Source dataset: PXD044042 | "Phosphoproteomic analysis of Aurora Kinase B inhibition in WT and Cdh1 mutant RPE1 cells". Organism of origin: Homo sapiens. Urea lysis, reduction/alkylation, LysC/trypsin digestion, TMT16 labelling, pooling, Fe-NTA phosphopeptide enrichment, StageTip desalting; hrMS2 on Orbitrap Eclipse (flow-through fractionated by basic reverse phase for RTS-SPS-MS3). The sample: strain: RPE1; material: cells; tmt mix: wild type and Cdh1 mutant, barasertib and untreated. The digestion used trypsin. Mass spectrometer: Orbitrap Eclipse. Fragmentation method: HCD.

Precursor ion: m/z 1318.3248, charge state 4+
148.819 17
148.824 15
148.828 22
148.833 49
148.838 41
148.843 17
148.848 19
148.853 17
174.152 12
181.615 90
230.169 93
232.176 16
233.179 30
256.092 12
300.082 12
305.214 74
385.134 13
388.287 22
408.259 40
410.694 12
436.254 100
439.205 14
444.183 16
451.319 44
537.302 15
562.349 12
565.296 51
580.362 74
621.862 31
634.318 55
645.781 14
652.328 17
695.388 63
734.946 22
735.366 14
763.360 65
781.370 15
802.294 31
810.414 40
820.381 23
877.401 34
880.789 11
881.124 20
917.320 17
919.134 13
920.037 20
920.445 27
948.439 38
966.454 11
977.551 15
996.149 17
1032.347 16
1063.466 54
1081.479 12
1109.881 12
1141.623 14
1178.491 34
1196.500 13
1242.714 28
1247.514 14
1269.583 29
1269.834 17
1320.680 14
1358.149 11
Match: [TMTpro]-MES[Phospho]EGGADDS[Phospho]AEEGDLLDDDDNEDRGDDQLELIK[TMTpro]DDEK[TMTpro]
Confidence in the match: confident, 99%
Elemental formula: C189[13C]21H334N48[15N]6O96P2S
Theoretical neutral mass: 5269.2636 Da
Mass error: +1.2 ppm
Intensity explained: 56%
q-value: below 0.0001
Organism: Homo sapiens
Neutral mass: 5269.270 Da
Identified fragments:
305.214	cleaved tag
408.259	a1
436.254	b1
444.183	int DRGD
451.319	y1
537.302	a2
562.349	y2-H2O
565.296	b2
580.362	y2
621.862	y5++
634.318	b3-H3PO4
695.388	y3
734.946	y7++
763.360	b4-H3PO4
810.414	y4
820.381	b5-H3PO4
877.401	b6-H3PO4
880.789	y17+++
881.124	y17+++ isotope
919.134	y18+++
920.037	y10++
948.439	b7-H3PO4
977.551	y11++
1063.466	b8-H3PO4
1141.623	y14++
1178.491	b9-H3PO4
1242.714	y5
1320.680	y17++